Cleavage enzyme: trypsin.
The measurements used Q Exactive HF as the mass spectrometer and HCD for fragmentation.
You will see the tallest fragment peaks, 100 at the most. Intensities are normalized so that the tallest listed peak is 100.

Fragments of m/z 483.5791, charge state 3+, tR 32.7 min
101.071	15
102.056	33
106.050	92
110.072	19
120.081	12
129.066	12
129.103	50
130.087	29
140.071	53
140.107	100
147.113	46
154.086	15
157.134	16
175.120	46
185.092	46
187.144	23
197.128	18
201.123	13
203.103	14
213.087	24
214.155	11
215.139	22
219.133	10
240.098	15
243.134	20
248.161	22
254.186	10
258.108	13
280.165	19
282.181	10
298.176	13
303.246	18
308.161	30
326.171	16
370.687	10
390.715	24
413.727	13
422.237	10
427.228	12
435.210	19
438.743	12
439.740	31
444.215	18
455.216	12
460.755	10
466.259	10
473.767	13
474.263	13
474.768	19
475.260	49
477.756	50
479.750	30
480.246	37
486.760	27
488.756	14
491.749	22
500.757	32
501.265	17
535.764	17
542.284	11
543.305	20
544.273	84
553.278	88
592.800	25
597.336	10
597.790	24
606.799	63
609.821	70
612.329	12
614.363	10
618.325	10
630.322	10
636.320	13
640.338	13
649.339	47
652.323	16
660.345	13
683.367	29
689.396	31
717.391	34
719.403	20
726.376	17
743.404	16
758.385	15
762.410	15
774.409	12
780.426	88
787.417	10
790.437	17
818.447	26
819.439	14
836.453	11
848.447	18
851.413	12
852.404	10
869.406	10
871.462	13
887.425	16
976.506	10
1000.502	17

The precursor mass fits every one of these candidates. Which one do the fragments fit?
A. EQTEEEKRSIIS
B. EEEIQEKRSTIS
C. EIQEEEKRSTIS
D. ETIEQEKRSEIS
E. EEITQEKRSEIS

D
Count the b and y ions that match: 4 for A, 4 for B, 5 for C, 10 for D and 8 for E.

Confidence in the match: very strong, 99%
Interpreted peaks: y1 (106.05); y9^2 (553.28); y9-H2O^2 (544.27); y10^2 (609.82); b10-H2O^2 (606.80); y8-NH3^2 (480.25); a1 (102.06); y8-H2O^2 (479.75); b2-H2O (213.09); y6 (719.40); y4 (435.21); y7 (848.45); b3-H2O (326.17); Q immonium (101.07); y8^2 (488.76); a2 (203.10); y2-H2O (201.12); y11^2 (660.35); b4-H2O (455.22); y8 (976.51); y2 (219.13)